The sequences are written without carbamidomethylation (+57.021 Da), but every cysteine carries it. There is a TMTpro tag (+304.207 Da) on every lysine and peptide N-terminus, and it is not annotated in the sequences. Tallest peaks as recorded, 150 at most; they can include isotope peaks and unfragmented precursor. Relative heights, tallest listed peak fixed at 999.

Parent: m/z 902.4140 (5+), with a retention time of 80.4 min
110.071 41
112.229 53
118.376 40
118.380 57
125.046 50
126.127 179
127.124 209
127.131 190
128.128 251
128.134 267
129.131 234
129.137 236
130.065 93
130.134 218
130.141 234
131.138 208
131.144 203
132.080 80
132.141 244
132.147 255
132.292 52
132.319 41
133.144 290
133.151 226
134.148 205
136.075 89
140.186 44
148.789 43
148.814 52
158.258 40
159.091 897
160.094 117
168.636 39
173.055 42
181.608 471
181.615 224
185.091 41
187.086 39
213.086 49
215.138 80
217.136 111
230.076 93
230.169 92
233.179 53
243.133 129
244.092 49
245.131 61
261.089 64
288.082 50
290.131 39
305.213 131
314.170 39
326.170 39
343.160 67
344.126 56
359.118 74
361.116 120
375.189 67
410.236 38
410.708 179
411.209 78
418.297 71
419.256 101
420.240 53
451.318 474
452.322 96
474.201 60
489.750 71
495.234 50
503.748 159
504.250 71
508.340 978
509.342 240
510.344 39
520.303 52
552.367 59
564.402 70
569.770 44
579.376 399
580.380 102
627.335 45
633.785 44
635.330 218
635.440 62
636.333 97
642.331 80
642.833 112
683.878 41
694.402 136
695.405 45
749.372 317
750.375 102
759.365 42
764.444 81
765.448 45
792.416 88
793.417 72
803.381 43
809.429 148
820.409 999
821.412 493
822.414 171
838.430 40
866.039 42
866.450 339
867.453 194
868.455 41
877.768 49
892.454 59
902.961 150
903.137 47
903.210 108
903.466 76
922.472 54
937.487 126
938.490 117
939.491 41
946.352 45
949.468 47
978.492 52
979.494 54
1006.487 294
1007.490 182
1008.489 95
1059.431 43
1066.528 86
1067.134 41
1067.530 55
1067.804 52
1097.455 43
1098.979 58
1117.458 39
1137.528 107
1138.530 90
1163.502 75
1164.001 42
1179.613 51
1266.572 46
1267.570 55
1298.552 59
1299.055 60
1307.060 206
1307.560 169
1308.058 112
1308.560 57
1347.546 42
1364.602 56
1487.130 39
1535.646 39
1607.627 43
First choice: NTDNAWMETEAVNYHDETGEIMDNLMLEAGDDAGK, 0.99
Monoisotopic mass: 4507.0387 Da; Precursor error: -1.1 ppm; Explained intensity: 71%; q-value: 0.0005; Protein match: ADP-ribose pyrophosphatase, mitochondrial (NUDT9, Q9BW91); Neutral mass: 4507.034 Da
Ion assignments: imm. H = 110.07 | reporter = 126.13 | reporter = 127.12 | reporter = 127.13 | reporter = 128.13 | reporter = 128.13 | reporter = 129.13 | reporter = 129.14 | reporter = 130.13 | reporter = 130.14 | reporter = 131.14 | reporter = 131.14 | reporter = 132.14 | reporter = 132.15 | reporter = 133.14 | reporter = 133.15 | reporter = 134.15 | imm. Y = 136.08 | imm. W = 159.09 | imm. W iso1 = 160.09 | int. GD = 173.06 | int. EI-CO = 215.14 | int. IM-CO = 217.14 | int. DN = 230.08 | int. EI = 243.13 | int. AGD = 244.09 | int. IM = 245.13 | int. ME = 261.09 | int. GDD = 288.08 | whole tag = 305.21 | int. LEA = 314.17 | int. DNL = 343.16 | int. AGDD = 359.12 | int. MDN = 361.12 | b1 = 419.26 | y1 = 451.32 | y1 iso1 = 452.32 | int. IMDN = 474.20 | y2 = 508.34 | y2 iso1 = 509.34 | y2 iso2 = 510.34 | b2 = 520.30 | y3 = 579.38 | y3 iso1 = 580.38 | b3 = 635.33 | b3 iso1 = 636.33 | y4 = 694.40 | y4 iso1 = 695.41 | b4 = 749.37 | b4 iso1 = 750.38 | a5 = 792.42 | a5 iso1 = 793.42 | b5-NH3 = 803.38 | y5 = 809.43 | b5 = 820.41 | b5 iso1 = 821.41 | b5 iso2 = 822.41 | y6 = 866.45 | y6 iso1 = 867.45 | y6 iso2 = 868.46 | y7 = 937.49 | y7 iso1 = 938.49 | y7 iso2 = 939.49 | a6 = 978.49 | a6 iso1 = 979.49 | b6 = 1006.49 | b6 iso1 = 1007.49 | b6 iso2 = 1008.49 | y8 = 1066.53 | y8 iso1 = 1067.53 | b7 = 1137.53 | b7 iso1 = 1138.53 | y9 = 1179.61 | b8 = 1266.57 | b8 iso1 = 1267.57

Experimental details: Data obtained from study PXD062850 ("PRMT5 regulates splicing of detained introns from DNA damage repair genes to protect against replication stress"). Sample from Homo sapiens. The sample: material: Merkel cell carcinoma cells. The peptides come from proteins digested with trypsin. Tandem mass spectra were obtained on Orbitrap Eclipse by means of HCD fragmentation.